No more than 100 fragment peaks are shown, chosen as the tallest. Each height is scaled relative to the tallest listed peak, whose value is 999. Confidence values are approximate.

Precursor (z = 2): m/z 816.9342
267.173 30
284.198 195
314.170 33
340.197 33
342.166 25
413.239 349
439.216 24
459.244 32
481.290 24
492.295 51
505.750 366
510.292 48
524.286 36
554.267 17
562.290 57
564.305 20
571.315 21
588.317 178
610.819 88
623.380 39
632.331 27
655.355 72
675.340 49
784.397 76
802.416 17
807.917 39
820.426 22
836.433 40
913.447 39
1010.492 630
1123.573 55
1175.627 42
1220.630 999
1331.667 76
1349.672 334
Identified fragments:
y4+ 492.295
y5+ +Y 655.355
y6+ +E 784.397
y7+ +E 913.447
y8+ +P 1010.492
y8++ 505.750
y9+ +L 1123.573
y9++ 562.290
y10+ +P 1220.630
y10++ 610.819
y11+ +E 1349.672
y11++ 675.340
b2+ +VK(+56.03) 284.198
b3+ +E 413.239
b4+ +P 510.292
b5+ +L 623.380
y11-H2O+ 1331.667
b2-NH3+ 267.173
int(K(+56.03)E) 314.170
Peptide call: VK(+56.03)EPLPEEYGFLR (strong)
Modifications: propionylation on K2
Elemental formula: C77H117N17O22
Calculated monoisotopic mass: 1631.8559 Da
Error: -1.3 ppm
Bonds covered: 8 of 12
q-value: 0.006
Measured neutral mass: 1631.854 Da
Order not shown by the fragments: V1-K2, G10-R13

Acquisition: Peptides were produced with trypsin as the protease.